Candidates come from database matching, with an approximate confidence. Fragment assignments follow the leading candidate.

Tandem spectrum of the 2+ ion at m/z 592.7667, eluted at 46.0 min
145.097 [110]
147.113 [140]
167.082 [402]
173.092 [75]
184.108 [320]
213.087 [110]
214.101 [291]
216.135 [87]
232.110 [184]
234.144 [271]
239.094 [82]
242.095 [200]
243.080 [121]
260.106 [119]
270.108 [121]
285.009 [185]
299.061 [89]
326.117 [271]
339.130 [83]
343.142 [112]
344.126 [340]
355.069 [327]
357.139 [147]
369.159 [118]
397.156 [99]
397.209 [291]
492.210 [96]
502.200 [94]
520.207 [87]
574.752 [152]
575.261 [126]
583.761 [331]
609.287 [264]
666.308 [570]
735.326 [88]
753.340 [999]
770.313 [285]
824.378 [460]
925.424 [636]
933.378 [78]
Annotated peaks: y1 +K at 147.113, y2 +S at 234.144, y3 +Y at 397.209, y5 +PD at 609.287, y6 +G at 666.308, y7 +S at 753.340, y8 +A at 824.378, y9 +T at 925.424, b2 +QM at 260.106, y2-H2O at 216.135, y7-H2O at 735.326, b2-H2O at 242.095, b2-NH3 at 243.080, b3-H2O at 343.142, b3-NH3 at 344.126, b5-NH3 at 502.200, b8-H2O at 770.313, b9-H2O at 933.378, a2 at 232.110, prec-H2O++ at 583.761, internal-TA-CO at 145.097, internal-TA at 173.092, internal-PD at 213.087, internal-GPD at 270.108, internal-SGPD at 357.139
Possible sequences:
#1 QMTASGPDYSK (confident, 99%)
Modifications: none; Formula: C49H77N13O19S; Theoretical neutral mass: 1183.5179 Da; Precursor mass error: +0.8 ppm; Intensity explained: 70%; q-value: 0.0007; Order not shown by the fragments: Q1-M2, P7-D8

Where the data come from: Sample details: organism: Bdellovibrio bacteriovorus; material: cells; extract: whole cell extract; method: Q Exactive, HCD, 120 min gradient. Peptides were produced with trypsin as the protease. The spectra were recorded with HCD fragmentation.